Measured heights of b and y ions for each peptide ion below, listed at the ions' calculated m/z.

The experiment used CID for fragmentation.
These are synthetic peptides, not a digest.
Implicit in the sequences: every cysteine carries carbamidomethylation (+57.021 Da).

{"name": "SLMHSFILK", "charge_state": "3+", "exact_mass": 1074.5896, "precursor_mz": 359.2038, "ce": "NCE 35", "productMz": [130.602,147.113,187.144,201.123,235.115,260.197,278.631,304.194,332.164,352.165,372.724,373.281,408.707,438.244,465.249,469.223,494.786,520.349,607.381,703.323,744.440,816.407], "rel_int": [11,24,7,2,24,24,9,24,20,2,27,64,11,100,11,13,20,16,24,9,9,7], "annotation": ["y2^2+","y1","y3^2+","b2","b4^2+","y2","b5^2+","y5^2+","b3","b6^2+","y6^2+","y3","b7^2+","y7^2+","b8^2+","b4","y8^2+","y4","y5","b6","y6","b7"]}

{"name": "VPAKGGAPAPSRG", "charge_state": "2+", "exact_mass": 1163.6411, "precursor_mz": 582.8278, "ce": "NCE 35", "productMz": [197.128,268.166,385.201,396.261,416.225,449.249,453.282,467.261,484.767,487.262,510.303,533.294,545.312,655.352,712.374,749.430,769.395,897.490,968.527,1065.580], "rel_int": [5,6,2,16,12,31,6,1,11,2,4,85,6,7,18,7,100,10,15,2], "annotation": ["b2","b3","y9^2+","b4","y4","y10^2+","b5","b11^2+","y11^2+","y5","b6","y12^2+","b12^2+","y7","y8","b9","y9","y10","y11","y12"]}

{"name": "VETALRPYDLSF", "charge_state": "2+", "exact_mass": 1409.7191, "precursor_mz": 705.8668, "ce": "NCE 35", "productMz": [229.118,253.118,330.166,366.202,401.203,481.229,514.287,523.269,579.811,591.811,623.327,644.293,656.333,670.388,741.345,897.446,930.504,1010.531,1045.531,1081.568,1158.615,1182.615,1245.647,1311.658], "rel_int": [2,11,2,2,1,1,6,3,25,4,100,4,8,43,32,13,9,5,11,3,34,9,6,2], "annotation": ["b2","y2","b3","y3","b4","y4","b5","b9^2+","b10^2+","y10^2+","b11^2+","y5","y11^2+","b6","y6","y7","b8","y8","b9","y9","b10","y10","b11","y11"]}

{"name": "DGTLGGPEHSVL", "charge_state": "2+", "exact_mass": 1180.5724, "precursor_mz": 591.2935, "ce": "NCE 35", "productMz": [231.170,274.103,341.182,369.693,387.187,398.203,432.696,444.209,454.745,455.261,476.212,501.230,505.269,525.746,533.780,584.304,681.357,727.326,738.378,795.400,864.385,908.484,951.417,1050.485], "rel_int": [3,6,5,3,6,4,5,8,4,5,26,5,9,100,21,8,6,3,16,42,3,6,9,14], "annotation": ["y2","b3","y6^2+","y7^2+","b4","y8^2+","b9^2+","b5","y9^2+","y4","b10^2+","b6","y10^2+","b11^2+","y11^2+","y5","y6","b8","y7","y8","b9","y9","b10","b11"]}

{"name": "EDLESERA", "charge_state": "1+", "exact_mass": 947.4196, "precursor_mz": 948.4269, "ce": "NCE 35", "productMz": [358.161,375.199,462.231,487.203,591.273,703.278,704.357,819.384,859.379], "rel_int": [3,1,10,2,3,2,100,10,13], "annotation": ["b3","y3","y4","b4","y5","b6","y6","y7","b7"]}

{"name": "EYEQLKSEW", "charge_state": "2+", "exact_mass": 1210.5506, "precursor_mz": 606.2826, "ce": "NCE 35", "productMz": [205.097,275.137,293.113,334.140,395.708,421.172,422.156,460.230,504.238,541.761,549.267,550.214,662.351,663.298,790.409,791.393,878.425,919.452,1007.468,1082.515], "rel_int": [41,14,5,3,3,19,6,7,10,4,100,23,45,24,23,12,3,18,42,1], "annotation": ["y1","y4^2+","b2","y2","y6^2+","y3","b3","y7^2+","b8^2+","y8^2+","y4","b4","y5","b5","y6","b6","b7","y7","b8","y8"]}

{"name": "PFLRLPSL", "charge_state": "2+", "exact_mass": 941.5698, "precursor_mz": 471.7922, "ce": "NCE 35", "productMz": [219.134,245.128,314.202,316.187,349.732,358.213,362.729,406.245,423.266,429.271,514.314,585.372,627.398,698.456,724.450,811.482,845.524], "rel_int": [5,35,3,74,4,26,26,53,1,24,18,19,100,82,2,26,22], "annotation": ["y2","b2","b5^2+","y3","y6^2+","b3","b6^2+","b7^2+","y7^2+","y4","b4","y5","b5","y6","b6","b7","y7"]}